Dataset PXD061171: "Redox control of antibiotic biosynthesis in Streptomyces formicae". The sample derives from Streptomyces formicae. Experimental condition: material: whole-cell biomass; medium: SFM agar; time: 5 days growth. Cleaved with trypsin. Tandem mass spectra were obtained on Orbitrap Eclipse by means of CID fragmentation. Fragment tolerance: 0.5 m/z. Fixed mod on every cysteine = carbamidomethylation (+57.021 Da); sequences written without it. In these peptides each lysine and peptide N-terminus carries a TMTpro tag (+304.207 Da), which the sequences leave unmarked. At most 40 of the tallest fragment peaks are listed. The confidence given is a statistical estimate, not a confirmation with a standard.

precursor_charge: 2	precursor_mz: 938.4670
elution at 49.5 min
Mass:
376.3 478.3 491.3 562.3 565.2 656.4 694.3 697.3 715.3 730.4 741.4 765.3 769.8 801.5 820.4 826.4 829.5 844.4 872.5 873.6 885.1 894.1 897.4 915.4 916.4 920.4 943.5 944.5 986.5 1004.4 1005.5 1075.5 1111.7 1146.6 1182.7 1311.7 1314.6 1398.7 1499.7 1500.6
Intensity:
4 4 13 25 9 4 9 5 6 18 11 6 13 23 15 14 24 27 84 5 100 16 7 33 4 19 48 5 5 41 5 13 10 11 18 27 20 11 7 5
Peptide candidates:
#1 ADAPAAAAPAAESTGTEA: 65%
#2 ADAPAAAAAPAESTGTEA: 35%
Measured neutral mass: 1874.919 Da
Peak annotations, assuming the first:
- b7, 872.5
- b8, 943.5
- y11, 1004.4
- a8 or y10-H2O, 915.4
- b12, 1311.7
- a7, 844.4
- b3, 562.3
- b6, 801.5
- y15, 1314.6
- b5, 730.4
- b11, 1182.7
- b2, 491.3
- y12, 1075.5
- b13, 1398.7
- y13, 1146.6
- b10, 1111.7
- y6, 565.2
- y7, 694.3
- b14, 1499.7
- y8, 765.3
- b8+i, 944.5
- y11+i, 1005.5
- y11-H2O, 986.5
- b7+i, 873.6
- b1, 376.3
- y5, 478.3